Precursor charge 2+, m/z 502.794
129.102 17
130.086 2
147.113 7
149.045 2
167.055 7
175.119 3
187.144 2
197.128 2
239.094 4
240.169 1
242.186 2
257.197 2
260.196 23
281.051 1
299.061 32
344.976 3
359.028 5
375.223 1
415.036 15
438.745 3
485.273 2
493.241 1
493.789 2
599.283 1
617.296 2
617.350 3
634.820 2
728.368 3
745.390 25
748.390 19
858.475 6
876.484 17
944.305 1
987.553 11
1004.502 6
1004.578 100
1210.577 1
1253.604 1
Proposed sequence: KKMEIDLK
Match probability: 85%
Other possibilities: KKLEMDLK, probability 15%
The fragments do not clearly separate these candidates.
Monoisotopic mass: 1003.5736 Da
Explained intensity: 69%
Bonds covered: 6 of 7
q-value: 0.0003
From protein: Myosin-10 (MYH10, P35580)
Protein positions: 1620-1627
Protein's organism: Homo sapiens
Order not shown by the fragments: E4-I5
Peak identities (best match):
mz,ion
129.102,y1-18
130.086,y1-17
147.113,y1
240.169,b2-17
242.186,y2-18
257.197,b2
260.196,y2
375.223,y3
438.745,y7^2
493.789,p-18^2
617.350,y5
728.368,b6-17
745.390,b6
748.390,y6
858.475,b7
876.484,y7
1004.578,p

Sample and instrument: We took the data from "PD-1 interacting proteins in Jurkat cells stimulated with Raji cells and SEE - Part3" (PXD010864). The sample under study is from Homo sapiens. Sample conditions: strain: Jurkat T cells with Raji B cells; material: cell lysate; extract: Strep-Tactin affinity purification of PD-1 complexes. Proteins were cut into peptides with trypsin. MS used: Orbitrap Fusion Lumos. Fragment peaks have been charge-reduced to 1+ wherever their charge could be determined.